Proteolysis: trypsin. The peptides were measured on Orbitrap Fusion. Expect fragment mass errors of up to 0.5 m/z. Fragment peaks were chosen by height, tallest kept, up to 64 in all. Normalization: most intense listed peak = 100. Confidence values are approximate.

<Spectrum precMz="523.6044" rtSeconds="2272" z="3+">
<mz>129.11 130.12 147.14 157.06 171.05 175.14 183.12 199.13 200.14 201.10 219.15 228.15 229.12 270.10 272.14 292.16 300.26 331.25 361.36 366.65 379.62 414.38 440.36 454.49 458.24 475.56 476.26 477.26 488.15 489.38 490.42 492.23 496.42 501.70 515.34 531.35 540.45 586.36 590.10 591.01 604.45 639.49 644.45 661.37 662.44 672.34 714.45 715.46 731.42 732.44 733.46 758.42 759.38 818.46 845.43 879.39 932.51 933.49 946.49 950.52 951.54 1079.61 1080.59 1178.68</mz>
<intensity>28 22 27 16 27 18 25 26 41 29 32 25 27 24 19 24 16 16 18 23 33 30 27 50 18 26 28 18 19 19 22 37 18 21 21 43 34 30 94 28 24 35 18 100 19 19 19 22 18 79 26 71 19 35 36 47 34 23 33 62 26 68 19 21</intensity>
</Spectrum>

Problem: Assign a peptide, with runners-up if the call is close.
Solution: GSM[+15.9949]VVEAFAGKDTLK (confidence 99%)

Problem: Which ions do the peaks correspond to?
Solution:
- 147.14: y1
- 361.36: y3
- 476.26: y4
- 604.45: y5
- 661.37: y6
- 331.25: y6^2
- 732.44: y7
- 366.65: y7^2
- 879.39: y8
- 440.36: y8^2
- 950.52: y9
- 1079.61: y10
- 540.45: y10^2
- 1178.68: y11
- 590.10: y11^2
- 639.49: y12^2
- 292.16: b3
- 454.49: b9^2
- 129.11: y1-H2O
- 458.24: y4-H2O
- 586.36: y5-H2O
- 714.45: y7-H2O
- 475.56: y9^2 or y13^3
- 662.44: y6+i
- 733.46: y7+i
- 951.54: y9+i
- 1080.59: y10+i

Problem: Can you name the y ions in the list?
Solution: y1, y3, y4, y5, y6, y7, y8, y9, y10, y11 and y12.

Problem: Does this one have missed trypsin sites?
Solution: Total missed: 1 (after K11).